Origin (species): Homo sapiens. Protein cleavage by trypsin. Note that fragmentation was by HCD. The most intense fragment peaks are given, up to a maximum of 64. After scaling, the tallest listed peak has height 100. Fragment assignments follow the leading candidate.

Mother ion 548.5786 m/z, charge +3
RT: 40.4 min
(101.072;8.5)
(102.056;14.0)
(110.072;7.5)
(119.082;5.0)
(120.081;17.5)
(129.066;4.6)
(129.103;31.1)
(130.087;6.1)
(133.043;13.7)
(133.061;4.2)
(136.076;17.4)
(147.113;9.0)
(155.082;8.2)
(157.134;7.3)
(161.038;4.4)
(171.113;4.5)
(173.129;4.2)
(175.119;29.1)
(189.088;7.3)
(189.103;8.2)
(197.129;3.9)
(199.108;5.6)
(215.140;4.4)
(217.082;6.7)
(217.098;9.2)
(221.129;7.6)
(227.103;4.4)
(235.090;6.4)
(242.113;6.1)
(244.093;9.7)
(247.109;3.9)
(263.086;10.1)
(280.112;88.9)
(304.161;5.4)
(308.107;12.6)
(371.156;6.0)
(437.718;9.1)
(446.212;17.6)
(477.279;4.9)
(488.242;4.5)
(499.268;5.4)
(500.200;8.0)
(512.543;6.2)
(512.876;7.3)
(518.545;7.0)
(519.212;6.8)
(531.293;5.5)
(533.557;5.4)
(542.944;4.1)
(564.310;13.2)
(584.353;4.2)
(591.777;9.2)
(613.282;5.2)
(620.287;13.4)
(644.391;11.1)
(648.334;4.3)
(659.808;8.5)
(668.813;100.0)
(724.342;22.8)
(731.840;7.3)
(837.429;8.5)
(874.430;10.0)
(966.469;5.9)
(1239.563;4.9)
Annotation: 102.056 = immonium E, 120.081 = immonium F, 133.043 = a1, 155.082 = internal-PG, 175.119 = y1, 189.088 = internal-SE-28, 217.082 = internal-SE, 242.113 = internal-PGS, 280.112 = a2, 308.107 = b2, 371.156 = internal-PGSE, 446.212 = y12(3+), 477.279 = y4, 500.200 = internal-PGSEE, 564.310 = y5, 591.777 = y10(2+), 613.282 = internal-PGSEEI, 620.287 = y11(2+), 659.808 = y12-18(2+), 668.813 = y12(2+), 724.342 = y6, 837.429 = y7, 966.469 = y8, 1239.563 = y11
Best hit: C[Carbamidomethyl]FPGSEEIC[Carbamidomethyl]SSSKR
Probability: 99%
Calculated mass: 1642.7079 Da | Precursor error: +3.7 ppm | Explained intensity: 60% | Backbone bonds with an ion: 9 of 13 | From protein: Bifunctional 3'-5' exonuclease/ATP-dependent helicase WRN (WRN, Q14191) | Location: 1374-1387 | Organism: Homo sapiens | Observed mass: 1642.714 Da